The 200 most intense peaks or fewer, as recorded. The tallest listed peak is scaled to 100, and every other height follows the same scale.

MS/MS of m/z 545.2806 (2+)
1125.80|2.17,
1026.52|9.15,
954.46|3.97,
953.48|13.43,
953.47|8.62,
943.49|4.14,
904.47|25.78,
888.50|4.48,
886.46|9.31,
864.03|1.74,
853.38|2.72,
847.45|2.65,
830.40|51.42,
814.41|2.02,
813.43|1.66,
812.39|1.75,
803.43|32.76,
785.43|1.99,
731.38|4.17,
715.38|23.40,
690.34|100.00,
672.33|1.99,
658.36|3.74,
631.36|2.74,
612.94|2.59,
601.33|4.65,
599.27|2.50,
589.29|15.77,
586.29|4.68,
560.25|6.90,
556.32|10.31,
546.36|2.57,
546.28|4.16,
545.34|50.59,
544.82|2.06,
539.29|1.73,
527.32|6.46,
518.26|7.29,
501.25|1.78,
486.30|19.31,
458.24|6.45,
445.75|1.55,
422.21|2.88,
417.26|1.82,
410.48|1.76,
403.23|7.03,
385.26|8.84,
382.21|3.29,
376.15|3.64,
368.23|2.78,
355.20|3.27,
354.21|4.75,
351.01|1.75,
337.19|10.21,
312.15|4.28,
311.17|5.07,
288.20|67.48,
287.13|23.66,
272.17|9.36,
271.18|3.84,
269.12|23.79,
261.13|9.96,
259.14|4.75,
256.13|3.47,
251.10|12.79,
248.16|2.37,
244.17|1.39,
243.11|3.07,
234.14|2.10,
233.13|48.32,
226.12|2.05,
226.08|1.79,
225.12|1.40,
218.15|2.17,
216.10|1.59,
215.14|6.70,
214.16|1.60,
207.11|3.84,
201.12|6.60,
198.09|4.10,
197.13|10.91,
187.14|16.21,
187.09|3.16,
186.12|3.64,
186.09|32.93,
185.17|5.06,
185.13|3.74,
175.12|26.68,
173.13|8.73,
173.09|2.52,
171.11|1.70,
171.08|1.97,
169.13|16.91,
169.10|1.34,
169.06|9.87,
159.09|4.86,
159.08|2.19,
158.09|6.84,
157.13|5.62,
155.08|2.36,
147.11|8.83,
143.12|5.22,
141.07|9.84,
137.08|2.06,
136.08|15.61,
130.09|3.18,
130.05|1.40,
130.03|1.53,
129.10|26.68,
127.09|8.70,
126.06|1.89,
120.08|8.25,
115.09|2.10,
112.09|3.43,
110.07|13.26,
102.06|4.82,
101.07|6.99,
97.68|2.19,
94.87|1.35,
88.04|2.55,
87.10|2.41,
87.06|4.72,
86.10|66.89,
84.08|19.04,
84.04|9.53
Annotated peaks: 175.12 [y1] | 288.20 [y2] | 403.23 [y3] | 518.26 [y4] | 589.29 [y5] | 690.34 [y6] | 803.43 [y7] | 904.47 [y8] | 186.09 [b2] | 287.13 [b3] | 271.18 [y2-NH3] | 672.33 [y6-H2O] | 886.46 [y8-H2O] | 501.25 [y9-NH3 2+] | 169.06 [b2-NH3] | 269.12 [b3-H2O] | 382.21 [b4-H2O] | 158.09 [a2] | 259.14 [a3] | 155.08 [TA-H2O internal] | 173.09 [TA internal] | 187.14 [TI-CO internal] | 197.13 [TI-H2O internal] | 198.09 [NT-H2O internal] | 215.14 [TI internal] | 216.10 [NT internal] | 86.10 [imm(L/I)] | 87.06 [imm(N)] | 88.04 [imm(D)] | 112.09 [imm(R-NH3)] | 87.10 [imm(L/I) isotope] | 187.09 [b2 isotope]
Best hit: ANTITADDIR [almost certain]
Mods: none
Calculated mass: 1088.5462 Da
Precursor mass error: +0.4 ppm
Backbone bonds with an ion: 8 of 9
Residues whose order the peaks leave open: A1-N2

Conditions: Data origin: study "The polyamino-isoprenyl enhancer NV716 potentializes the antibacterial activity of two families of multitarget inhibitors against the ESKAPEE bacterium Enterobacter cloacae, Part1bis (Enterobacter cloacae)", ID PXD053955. The sample derives from Enterobacter cloacae. Sample conditions: strain: ATCC 23355; material: cell lysate; extract: streptavidin enrichment of click-labelled proteins. The peptides come from proteins digested with trypsin. Tandem mass spectra were obtained on Q Exactive Plus. These are deconvoluted peaks, so an ion of higher charge, the precursor included, can appear at its 1+ m/z.